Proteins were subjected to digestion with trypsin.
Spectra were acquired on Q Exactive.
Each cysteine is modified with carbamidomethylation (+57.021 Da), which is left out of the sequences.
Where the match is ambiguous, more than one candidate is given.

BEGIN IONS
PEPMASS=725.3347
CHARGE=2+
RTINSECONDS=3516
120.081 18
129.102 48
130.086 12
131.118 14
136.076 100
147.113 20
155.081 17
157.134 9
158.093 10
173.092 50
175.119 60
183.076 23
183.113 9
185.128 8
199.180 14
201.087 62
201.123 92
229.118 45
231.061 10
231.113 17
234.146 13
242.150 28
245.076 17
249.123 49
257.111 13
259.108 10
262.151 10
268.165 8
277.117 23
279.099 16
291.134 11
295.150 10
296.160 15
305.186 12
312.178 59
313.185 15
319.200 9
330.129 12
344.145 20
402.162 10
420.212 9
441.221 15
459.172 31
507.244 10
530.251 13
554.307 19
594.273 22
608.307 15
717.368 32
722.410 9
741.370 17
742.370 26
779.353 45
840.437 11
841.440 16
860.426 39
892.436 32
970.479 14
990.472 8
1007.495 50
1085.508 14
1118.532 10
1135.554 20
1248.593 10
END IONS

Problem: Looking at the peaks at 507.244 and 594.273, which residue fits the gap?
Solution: Delta = 87.029; match: serine (S) (residue mass 87.032).

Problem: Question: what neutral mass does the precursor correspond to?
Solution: M = (m/z − 1.00728) × 2 = 1448.655 Da.

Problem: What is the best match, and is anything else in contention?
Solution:
  DLDDVLGQSSDASK (90%)

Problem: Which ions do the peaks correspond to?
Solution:
y1	147.113
y2	234.146
y3	305.186
y4	420.212
y5	507.244
y6	594.273
y8	779.353
y9	892.436
b2	229.118
b3	344.145
b4	459.172
y1-H2O	129.102
y1-NH3	130.086
a2	201.123
int DDV	330.129

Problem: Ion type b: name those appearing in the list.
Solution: b2, b3 and b4.

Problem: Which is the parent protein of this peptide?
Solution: Cell division protein ZapB (TDE_2153, Q73KR4), residues 136 to 149.

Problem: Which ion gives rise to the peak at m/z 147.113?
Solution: What appears at m/z 147.113 is y1, namely the last residue (K), charge 1+.